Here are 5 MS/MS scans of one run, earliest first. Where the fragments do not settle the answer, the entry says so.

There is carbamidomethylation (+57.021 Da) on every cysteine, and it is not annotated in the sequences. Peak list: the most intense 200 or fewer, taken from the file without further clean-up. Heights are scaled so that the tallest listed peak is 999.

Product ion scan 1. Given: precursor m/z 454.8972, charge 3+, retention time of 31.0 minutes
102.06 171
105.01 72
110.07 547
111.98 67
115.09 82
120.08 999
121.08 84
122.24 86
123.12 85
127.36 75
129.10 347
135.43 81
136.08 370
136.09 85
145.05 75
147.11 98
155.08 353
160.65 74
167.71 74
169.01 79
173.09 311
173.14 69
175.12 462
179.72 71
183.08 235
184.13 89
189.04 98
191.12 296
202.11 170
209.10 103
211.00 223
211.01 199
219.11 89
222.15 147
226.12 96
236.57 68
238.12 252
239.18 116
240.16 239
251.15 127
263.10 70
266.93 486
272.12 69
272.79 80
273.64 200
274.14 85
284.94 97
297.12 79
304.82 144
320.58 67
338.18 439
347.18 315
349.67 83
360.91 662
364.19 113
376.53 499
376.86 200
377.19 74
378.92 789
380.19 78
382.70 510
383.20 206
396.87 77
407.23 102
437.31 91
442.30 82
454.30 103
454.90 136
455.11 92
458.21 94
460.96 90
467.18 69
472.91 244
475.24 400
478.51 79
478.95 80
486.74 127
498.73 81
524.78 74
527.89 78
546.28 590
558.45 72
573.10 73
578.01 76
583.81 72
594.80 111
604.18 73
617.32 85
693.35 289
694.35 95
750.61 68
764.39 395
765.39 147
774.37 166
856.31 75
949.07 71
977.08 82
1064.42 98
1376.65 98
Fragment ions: no ion series assigned
Proposed peptides: unassigned

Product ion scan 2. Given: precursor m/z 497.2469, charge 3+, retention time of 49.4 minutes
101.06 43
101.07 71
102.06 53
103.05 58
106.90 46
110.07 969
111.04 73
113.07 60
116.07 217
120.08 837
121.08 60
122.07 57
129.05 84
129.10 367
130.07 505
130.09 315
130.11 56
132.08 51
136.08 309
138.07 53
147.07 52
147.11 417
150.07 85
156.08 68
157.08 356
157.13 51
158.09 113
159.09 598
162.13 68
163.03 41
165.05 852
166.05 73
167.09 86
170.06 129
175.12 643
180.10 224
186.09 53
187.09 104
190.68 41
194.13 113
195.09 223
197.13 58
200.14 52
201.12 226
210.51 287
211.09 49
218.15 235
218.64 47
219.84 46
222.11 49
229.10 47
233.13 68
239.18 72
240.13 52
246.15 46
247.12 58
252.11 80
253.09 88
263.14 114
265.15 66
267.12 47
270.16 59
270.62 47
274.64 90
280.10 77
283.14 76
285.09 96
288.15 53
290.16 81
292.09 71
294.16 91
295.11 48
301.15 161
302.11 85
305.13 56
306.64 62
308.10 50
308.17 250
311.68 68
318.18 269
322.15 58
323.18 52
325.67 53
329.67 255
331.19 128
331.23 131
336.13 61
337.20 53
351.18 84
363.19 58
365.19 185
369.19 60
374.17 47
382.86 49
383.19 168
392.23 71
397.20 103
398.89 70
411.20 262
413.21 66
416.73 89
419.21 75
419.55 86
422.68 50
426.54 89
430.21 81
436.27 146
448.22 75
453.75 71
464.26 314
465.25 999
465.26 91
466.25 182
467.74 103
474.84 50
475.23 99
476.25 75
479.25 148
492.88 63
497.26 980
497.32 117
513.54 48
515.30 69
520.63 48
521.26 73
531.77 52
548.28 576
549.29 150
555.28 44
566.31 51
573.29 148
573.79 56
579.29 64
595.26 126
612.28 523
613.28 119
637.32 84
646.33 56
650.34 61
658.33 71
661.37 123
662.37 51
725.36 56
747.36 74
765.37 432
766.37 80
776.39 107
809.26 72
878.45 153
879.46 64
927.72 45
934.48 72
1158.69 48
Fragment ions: no ion series assigned
Proposed peptides: none found

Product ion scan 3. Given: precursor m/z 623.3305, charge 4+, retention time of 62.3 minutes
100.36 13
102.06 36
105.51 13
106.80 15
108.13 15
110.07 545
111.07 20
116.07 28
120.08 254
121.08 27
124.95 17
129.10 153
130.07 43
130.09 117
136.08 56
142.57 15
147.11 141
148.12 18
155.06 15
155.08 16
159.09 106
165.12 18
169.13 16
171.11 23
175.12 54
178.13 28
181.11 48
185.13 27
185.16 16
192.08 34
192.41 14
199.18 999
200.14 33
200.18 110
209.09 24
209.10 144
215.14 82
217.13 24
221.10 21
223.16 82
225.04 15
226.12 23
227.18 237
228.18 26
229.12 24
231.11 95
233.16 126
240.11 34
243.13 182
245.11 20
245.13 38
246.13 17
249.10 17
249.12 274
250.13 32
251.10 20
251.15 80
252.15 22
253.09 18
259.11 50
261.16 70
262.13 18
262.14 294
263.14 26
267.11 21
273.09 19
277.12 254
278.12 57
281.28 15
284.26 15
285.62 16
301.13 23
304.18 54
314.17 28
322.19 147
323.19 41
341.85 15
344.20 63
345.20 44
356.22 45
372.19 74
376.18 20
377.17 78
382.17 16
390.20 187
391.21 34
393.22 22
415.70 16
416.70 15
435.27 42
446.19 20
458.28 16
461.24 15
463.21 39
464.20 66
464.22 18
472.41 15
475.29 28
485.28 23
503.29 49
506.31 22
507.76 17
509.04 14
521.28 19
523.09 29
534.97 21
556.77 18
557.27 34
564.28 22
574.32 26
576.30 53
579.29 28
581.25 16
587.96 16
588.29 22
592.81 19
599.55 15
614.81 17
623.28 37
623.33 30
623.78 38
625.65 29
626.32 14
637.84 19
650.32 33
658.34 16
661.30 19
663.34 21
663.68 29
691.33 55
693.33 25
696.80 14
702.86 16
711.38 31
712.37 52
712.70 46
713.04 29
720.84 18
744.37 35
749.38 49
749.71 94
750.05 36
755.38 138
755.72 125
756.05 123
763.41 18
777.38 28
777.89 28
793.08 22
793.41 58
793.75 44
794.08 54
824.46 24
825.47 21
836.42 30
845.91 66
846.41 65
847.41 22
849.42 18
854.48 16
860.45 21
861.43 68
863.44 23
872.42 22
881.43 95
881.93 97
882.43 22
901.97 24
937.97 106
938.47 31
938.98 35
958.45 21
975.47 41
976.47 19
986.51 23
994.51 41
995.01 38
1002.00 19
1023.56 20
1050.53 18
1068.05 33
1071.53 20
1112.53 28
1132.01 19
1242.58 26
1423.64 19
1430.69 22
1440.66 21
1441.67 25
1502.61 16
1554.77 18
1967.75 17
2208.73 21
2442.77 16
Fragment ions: no ion series assigned
Proposed peptides: unknown

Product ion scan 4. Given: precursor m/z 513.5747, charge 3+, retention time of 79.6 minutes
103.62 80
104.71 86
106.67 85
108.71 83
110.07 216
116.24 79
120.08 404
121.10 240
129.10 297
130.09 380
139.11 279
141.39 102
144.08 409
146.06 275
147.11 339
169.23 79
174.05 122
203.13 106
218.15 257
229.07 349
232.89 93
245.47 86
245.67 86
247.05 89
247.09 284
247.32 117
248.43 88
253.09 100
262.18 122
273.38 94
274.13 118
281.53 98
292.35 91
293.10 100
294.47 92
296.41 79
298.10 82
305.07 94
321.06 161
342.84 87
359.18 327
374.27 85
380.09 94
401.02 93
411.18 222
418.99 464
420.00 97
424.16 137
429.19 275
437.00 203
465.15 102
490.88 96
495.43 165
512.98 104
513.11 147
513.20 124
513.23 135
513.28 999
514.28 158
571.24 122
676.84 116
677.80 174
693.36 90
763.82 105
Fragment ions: no ion series assigned
Proposed peptides: no confident match

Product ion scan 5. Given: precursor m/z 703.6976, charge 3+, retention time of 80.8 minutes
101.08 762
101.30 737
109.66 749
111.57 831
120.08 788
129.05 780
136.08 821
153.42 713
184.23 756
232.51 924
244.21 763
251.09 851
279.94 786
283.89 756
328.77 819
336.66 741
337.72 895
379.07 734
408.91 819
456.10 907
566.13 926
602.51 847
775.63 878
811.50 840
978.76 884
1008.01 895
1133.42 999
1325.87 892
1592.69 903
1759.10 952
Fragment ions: no ion series assigned
Proposed peptides: no peptide assigned

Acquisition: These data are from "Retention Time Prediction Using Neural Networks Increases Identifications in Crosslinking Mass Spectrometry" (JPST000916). This sample is of Escherichia coli origin. The study develops a neural network (xiRT) to predict chromatographic retention times of crosslinked peptides and uses them to rescore crosslink identifications. Data come from a DSS-crosslinked E. coli lysate separated by SEC, SCX, hSAX and reversed-phase chromatography, and from a crosslinked Fanconi anaemia monoubiquitin ligase complex separated by SCX and reversed phase. Conditions of this sample: strain: K-12 BW25113; material: cell lysate (soluble high molecular weight proteome); treatment: crosslinked with disuccinimidyl suberate; extract: SEC fractions pooled, SCX and hSAX fractionation; fraction: SCX 18, hSAX 10. The proteins underwent trypsin digestion. Acquisition was done on Q Exactive.